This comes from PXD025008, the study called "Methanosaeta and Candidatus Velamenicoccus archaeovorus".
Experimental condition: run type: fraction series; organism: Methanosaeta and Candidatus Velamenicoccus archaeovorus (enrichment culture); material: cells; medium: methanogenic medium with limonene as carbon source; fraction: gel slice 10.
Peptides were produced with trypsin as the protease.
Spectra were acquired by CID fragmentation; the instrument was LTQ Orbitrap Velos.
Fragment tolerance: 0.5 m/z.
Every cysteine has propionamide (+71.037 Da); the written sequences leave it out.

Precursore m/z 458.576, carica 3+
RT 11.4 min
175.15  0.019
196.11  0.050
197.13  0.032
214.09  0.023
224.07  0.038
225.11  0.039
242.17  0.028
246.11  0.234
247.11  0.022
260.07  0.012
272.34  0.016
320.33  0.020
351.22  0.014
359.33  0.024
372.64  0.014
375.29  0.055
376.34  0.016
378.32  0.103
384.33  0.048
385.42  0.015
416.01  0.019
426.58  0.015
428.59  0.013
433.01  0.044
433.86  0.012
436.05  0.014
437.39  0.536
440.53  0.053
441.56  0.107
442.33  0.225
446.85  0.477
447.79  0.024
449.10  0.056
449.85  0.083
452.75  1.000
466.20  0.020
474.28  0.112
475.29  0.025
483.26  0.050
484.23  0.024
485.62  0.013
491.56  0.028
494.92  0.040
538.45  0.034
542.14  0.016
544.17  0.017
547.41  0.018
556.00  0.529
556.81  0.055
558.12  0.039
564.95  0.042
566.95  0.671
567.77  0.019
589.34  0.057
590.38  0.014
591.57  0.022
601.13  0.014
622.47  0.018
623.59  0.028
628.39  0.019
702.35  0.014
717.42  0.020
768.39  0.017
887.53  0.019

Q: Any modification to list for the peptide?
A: None to report.

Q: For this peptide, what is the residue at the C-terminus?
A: Arginine, symbol R.

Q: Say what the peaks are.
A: [(246.11, "y2"), (375.29, "y3"), (474.28, "y4"), (589.34, "y5"), (437.39, "y7++"), (494.92, "y8++"), (538.45, "y9++"), (566.95, "y10++"), (378.32, "y10+++"), (623.59, "y11++"), (242.17, "b2"), (564.95, "b10++"), (224.07, "b2-H2O"), (225.11, "b2-NH3"), (483.26, "b5-H2O"), (441.56, "b8-H2O++"), (556.00, "b10-H2O++"), (214.09, "a2"), (452.75, "precursor-H2O+++"), (376.34, "y3 isotope"), (475.29, "y4 isotope"), (590.38, "y5 isotope")]

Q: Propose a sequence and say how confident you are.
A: QLGSDRKDVEAR (confidence 99%)